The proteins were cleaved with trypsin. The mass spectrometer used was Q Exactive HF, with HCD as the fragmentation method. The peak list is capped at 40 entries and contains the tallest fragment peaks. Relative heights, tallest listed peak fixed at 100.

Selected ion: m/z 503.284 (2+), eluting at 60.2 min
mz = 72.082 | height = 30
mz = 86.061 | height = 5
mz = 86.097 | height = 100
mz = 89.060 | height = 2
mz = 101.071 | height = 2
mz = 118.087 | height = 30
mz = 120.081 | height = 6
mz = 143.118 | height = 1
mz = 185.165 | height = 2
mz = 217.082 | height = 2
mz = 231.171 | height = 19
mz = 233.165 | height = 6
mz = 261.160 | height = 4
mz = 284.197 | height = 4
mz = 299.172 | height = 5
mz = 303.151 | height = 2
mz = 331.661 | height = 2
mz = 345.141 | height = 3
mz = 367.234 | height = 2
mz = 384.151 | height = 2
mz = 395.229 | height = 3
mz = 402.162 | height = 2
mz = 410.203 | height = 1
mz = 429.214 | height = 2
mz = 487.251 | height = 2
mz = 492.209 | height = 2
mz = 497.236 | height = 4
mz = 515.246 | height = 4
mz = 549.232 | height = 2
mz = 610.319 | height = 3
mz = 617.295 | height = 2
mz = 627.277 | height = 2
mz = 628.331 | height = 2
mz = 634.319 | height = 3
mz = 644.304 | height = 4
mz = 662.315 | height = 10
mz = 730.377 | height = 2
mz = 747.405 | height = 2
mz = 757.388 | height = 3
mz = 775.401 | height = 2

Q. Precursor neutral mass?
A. Multiplying (m/z − 1.00728) by 2 gives a neutral mass of 1004.553 Da.

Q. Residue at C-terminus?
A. Valine (V)

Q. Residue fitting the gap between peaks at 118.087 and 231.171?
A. Spacing 113.084 -> leucine or isoleucine (L/I), residue mass 113.084.

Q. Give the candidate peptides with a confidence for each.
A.
* IFSEQGLLV	highly likely, 95%

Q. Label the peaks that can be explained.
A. 86.097 is imm L/I | 72.082 is imm V | 118.087 is y1 | 231.171 is y2 | 662.315 is b6 | 233.165 is a2 | 120.081 is imm F | 299.172 is internal-QGL | 644.304 is b6-H2O | 284.197 is internal-GLL | 261.160 is b2 | 757.388 is b7-H2O | 345.141 is internal-SEQ | 634.319 is a6 | 775.401 is b7 | 402.162 is internal-SEQG | 492.209 is internal-FSEQ | 747.405 is a7 | 217.082 is internal-SE | 101.071 is imm Q

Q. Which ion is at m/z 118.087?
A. The peak at m/z 118.087 comes from y1, that is, the last residue (V), charge 1+.

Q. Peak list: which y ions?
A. y1 and y2.

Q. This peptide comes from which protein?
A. Slr2005 protein (slr2005, P73222), residues 253 to 261.